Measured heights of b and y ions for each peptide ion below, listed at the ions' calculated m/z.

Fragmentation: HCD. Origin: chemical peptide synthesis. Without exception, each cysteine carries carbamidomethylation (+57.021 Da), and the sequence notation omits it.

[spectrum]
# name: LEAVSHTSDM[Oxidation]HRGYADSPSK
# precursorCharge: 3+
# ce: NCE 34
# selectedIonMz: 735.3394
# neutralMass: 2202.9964
No. & MZ & height & ion \\
1 & 147.113 & 25 & y1 \\
2 & 243.134 & 93 & b2 \\
3 & 314.171 & 87 & b3 \\
4 & 331.198 & 50 & y3 \\
5 & 418.230 & 100 & y4 \\
6 & 784.344 & 38 & y14(2+) \\
7 & 852.873 & 20 & y15(2+) \\
8 & 896.389 & 42 & y16(2+) \\

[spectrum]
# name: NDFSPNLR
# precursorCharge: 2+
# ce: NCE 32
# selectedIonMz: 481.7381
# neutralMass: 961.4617
No. & MZ & height & ion \\
1 & 175.119 & 63 & y1 \\
2 & 230.077 & 60 & b2 \\
3 & 250.153 & 8 & y4(2+) \\
4 & 288.203 & 8 & y2 \\
5 & 293.669 & 1 & y5(2+) \\
6 & 367.203 & 4 & y6(2+) \\
7 & 377.146 & 22 & b3 \\
8 & 402.246 & 5 & y3 \\
9 & 499.299 & 77 & y4 \\
10 & 586.331 & 100 & y5 \\
11 & 733.399 & 79 & y6 \\
12 & 848.426 & 15 & y7 \\

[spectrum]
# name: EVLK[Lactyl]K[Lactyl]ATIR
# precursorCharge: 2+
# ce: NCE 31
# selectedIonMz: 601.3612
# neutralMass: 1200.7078
No. & MZ & height & ion \\
1 & 175.119 & 36 & y1 \\
2 & 229.118 & 63 & b2 \\
3 & 288.203 & 7 & y2 \\
4 & 330.706 & 1 & y5(2+) \\
5 & 342.202 & 17 & b3 \\
6 & 389.251 & 20 & y3 \\
7 & 430.764 & 30 & y6(2+) \\
8 & 460.288 & 51 & y4 \\
9 & 487.306 & 23 & y7(2+) \\
10 & 536.840 & 1 & y8(2+) \\
11 & 542.318 & 6 & b4 \\
12 & 660.404 & 100 & y5 \\
13 & 742.435 & 1 & b5 \\
14 & 860.520 & 52 & y6 \\
15 & 973.604 & 58 & y7 \\

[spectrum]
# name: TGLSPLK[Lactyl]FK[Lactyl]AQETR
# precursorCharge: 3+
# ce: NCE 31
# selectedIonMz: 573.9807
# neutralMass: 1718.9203
No. & MZ & height & ion \\
1 & 159.076 & 18 & b2 \\
2 & 175.119 & 99 & y1 \\
3 & 272.160 & 58 & b3 \\
4 & 276.167 & 44 & y2 \\
5 & 359.193 & 26 & b4 \\
6 & 402.714 & 10 & y6(2+) \\
7 & 405.209 & 31 & y3 \\
8 & 456.245 & 24 & b5 \\
9 & 476.248 & 7 & y7(2+) \\
10 & 533.268 & 46 & y4 \\
11 & 558.819 & 3 & b9(2+) \\
12 & 569.329 & 1 & b6 \\
13 & 576.306 & 11 & y8(2+) \\
14 & 604.305 & 100 & y5 \\
15 & 681.375 & 44 & y10(2+) \\
16 & 724.891 & 5 & y11(2+) \\
17 & 769.445 & 13 & b7 \\
18 & 773.412 & 3 & b13(2+) \\
19 & 781.433 & 14 & y12(2+) \\
20 & 804.421 & 57 & y6 \\
21 & 951.489 & 49 & y7 \\
22 & 1151.605 & 14 & y8 \\
23 & 1361.742 & 2 & y10 \\

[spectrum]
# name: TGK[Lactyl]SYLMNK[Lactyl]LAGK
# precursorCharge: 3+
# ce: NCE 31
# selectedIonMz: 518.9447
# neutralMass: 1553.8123
No. & MZ & height & ion \\
1 & 138.089 & 1 & y3(2+) \\
2 & 147.113 & 100 & y1 \\
3 & 159.076 & 85 & b2 \\
4 & 180.100 & 1 & b3(2+) \\
5 & 204.134 & 21 & y2 \\
6 & 275.171 & 28 & y3 \\
7 & 294.689 & 4 & y5(2+) \\
8 & 351.711 & 1 & y6(2+) \\
9 & 359.193 & 19 & b3 \\
10 & 388.255 & 19 & y4 \\
11 & 417.231 & 1 & y7(2+) \\
12 & 584.289 & 1 & b9(2+) \\
13 & 588.372 & 8 & y5 \\
14 & 609.288 & 9 & b5 \\
15 & 676.350 & 2 & b11(2+) \\
16 & 702.414 & 27 & y6 \\
17 & 722.372 & 11 & b6 \\
18 & 833.455 & 26 & y7 \\
19 & 853.412 & 1 & b7 \\
20 & 946.539 & 3 & y8 \\
21 & 967.455 & 1 & b8 \\
22 & 1167.571 & 1 & b9 \\

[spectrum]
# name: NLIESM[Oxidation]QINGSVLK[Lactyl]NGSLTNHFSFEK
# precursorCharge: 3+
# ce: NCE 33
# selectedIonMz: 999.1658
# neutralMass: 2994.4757
No. & MZ & height & ion \\
1 & 147.113 & 36 & y1 \\
2 & 228.134 & 100 & b2 \\
3 & 276.155 & 10 & y2 \\
4 & 341.218 & 46 & b3 \\
5 & 423.224 & 14 & y3 \\
6 & 510.256 & 19 & y4 \\
7 & 794.383 & 22 & y6 \\
8 & 847.431 & 9 & y14(2+) \\
9 & 908.426 & 13 & y7 \\
10 & 1009.474 & 25 & y8 \\
11 & 1209.590 & 13 & y10 \\
12 & 1266.611 & 19 & y11 \\
13 & 1380.654 & 35 & y12 \\
14 & 1580.770 & 13 & y13 \\
15 & 1693.854 & 15 & y14 \\

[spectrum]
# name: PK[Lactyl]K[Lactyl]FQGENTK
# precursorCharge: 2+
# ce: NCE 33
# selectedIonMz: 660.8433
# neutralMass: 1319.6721
No. & MZ & height & ion \\
1 & 147.113 & 25 & y1 \\
2 & 248.160 & 31 & y2 \\
3 & 298.176 & 83 & b2 \\
4 & 362.203 & 30 & y3 \\
5 & 387.213 & 2 & b5(2+) \\
6 & 415.724 & 4 & b6(2+) \\
7 & 491.246 & 8 & y4 \\
8 & 498.292 & 67 & b3 \\
9 & 512.259 & 2 & y8(2+) \\
10 & 548.267 & 48 & y5 \\
11 & 587.791 & 2 & b9(2+) \\
12 & 612.317 & 17 & y9(2+) \\
13 & 645.361 & 21 & b4 \\
14 & 676.326 & 25 & y6 \\
15 & 773.419 & 19 & b5 \\
16 & 823.394 & 81 & y7 \\
17 & 830.441 & 7 & b6 \\
18 & 959.483 & 14 & b7 \\
19 & 1023.511 & 100 & y8 \\
20 & 1073.526 & 10 & b8 \\
21 & 1174.574 & 2 & b9 \\
22 & 1223.627 & 37 & y9 \\

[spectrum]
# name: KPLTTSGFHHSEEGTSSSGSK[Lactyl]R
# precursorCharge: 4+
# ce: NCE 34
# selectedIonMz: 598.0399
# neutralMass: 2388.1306
No. & MZ & height & ion \\
1 & 175.119 & 9 & y1 \\
2 & 226.155 & 7 & b2 \\
3 & 231.637 & 3 & y3(2+) \\
4 & 260.148 & 7 & y4(2+) \\
5 & 303.664 & 14 & y5(2+) \\
6 & 339.239 & 5 & b3 \\
7 & 347.180 & 2 & y6(2+) \\
8 & 375.235 & 9 & y2 \\
9 & 462.267 & 29 & y3 \\
10 & 503.576 & 9 & b14(3+) \\
11 & 519.289 & 100 & y4 \\
12 & 553.791 & 8 & b10(2+) \\
13 & 597.307 & 10 & b11(2+) \\
14 & 606.321 & 89 & y5 \\
15 & 661.828 & 14 & b12(2+) \\
16 & 685.388 & 3 & b7 \\
17 & 693.353 & 54 & y6 \\
18 & 726.349 & 20 & b13(2+) \\
19 & 754.860 & 29 & b14(2+) \\
20 & 780.385 & 24 & y7 \\
21 & 805.384 & 11 & b15(2+) \\
22 & 832.456 & 4 & b8 \\
23 & 848.900 & 4 & b16(2+) \\
24 & 969.515 & 10 & b9 \\
25 & 1106.574 & 3 & b10 \\

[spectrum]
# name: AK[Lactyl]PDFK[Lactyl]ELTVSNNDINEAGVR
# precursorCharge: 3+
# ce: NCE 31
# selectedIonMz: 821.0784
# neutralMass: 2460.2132
No. & MZ & height & ion \\
1 & 175.119 & 65 & y1 \\
2 & 272.160 & 100 & b2 \\
3 & 274.187 & 6 & y2 \\
4 & 331.209 & 33 & y3 \\
5 & 379.711 & 1 & y7(2+) \\
6 & 402.246 & 45 & y4 \\
7 & 416.216 & 13 & b6(2+) \\
8 & 480.737 & 15 & b7(2+) \\
9 & 484.240 & 14 & b4 \\
10 & 531.289 & 8 & y5 \\
11 & 537.279 & 1 & b8(2+) \\
12 & 551.268 & 8 & y10(2+) \\
13 & 594.784 & 2 & y11(2+) \\
14 & 631.309 & 18 & b5 \\
15 & 644.318 & 5 & y12(2+) \\
16 & 645.331 & 36 & y6 \\
17 & 694.842 & 7 & y13(2+) \\
18 & 737.875 & 2 & b12(2+) \\
19 & 751.384 & 4 & y14(2+) \\
20 & 758.416 & 32 & y7 \\
21 & 831.425 & 10 & b6 \\
22 & 873.442 & 34 & y8 \\
23 & 960.467 & 25 & b7 \\
24 & 987.485 & 28 & y9 \\
25 & 989.497 & 8 & y17(2+) \\
26 & 1030.495 & 1 & b17(2+) \\
27 & 1073.551 & 2 & b8 \\
28 & 1094.524 & 1 & b19(2+) \\
29 & 1095.537 & 2 & y19(2+) \\
30 & 1101.528 & 20 & y10 \\
31 & 1174.599 & 6 & b9 \\
32 & 1188.560 & 92 & y11 \\
33 & 1287.629 & 13 & y12 \\
34 & 1388.676 & 14 & y13 \\
35 & 1501.760 & 3 & y14 \\

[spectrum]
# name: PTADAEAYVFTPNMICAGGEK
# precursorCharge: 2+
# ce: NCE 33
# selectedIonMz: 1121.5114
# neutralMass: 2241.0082
No. & MZ & height & ion \\
1 & 147.113 & 92 & y1 \\
2 & 276.155 & 100 & y2 \\
3 & 385.172 & 95 & b4 \\
4 & 456.209 & 65 & b5 \\

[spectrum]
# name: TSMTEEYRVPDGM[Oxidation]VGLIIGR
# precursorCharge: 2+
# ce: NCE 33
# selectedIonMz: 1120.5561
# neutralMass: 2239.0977
No. & MZ & height & ion \\
1 & 175.119 & 18 & y1 \\
2 & 189.087 & 4 & b2 \\
3 & 232.140 & 8 & y2 \\
4 & 345.224 & 5 & y3 \\
5 & 421.175 & 4 & b4 \\
6 & 458.309 & 4 & y4 \\
7 & 550.218 & 4 & b5 \\
8 & 571.393 & 2 & y5 \\
9 & 628.414 & 8 & y6 \\
10 & 679.260 & 3 & b6 \\
11 & 727.482 & 6 & y7 \\
12 & 781.430 & 8 & y14(2+) \\
13 & 835.363 & 4 & b15(2+) \\
14 & 845.951 & 3 & y15(2+) \\
15 & 891.906 & 3 & b16(2+) \\
16 & 931.539 & 30 & y9 \\
17 & 998.425 & 15 & b8 \\
18 & 1026.516 & 2 & y18(2+) \\
19 & 1097.493 & 14 & b9 \\
20 & 1143.619 & 16 & y11 \\
21 & 1242.688 & 3 & y12 \\
22 & 1309.573 & 100 & b11 \\
23 & 1895.888 & 2 & b17 \\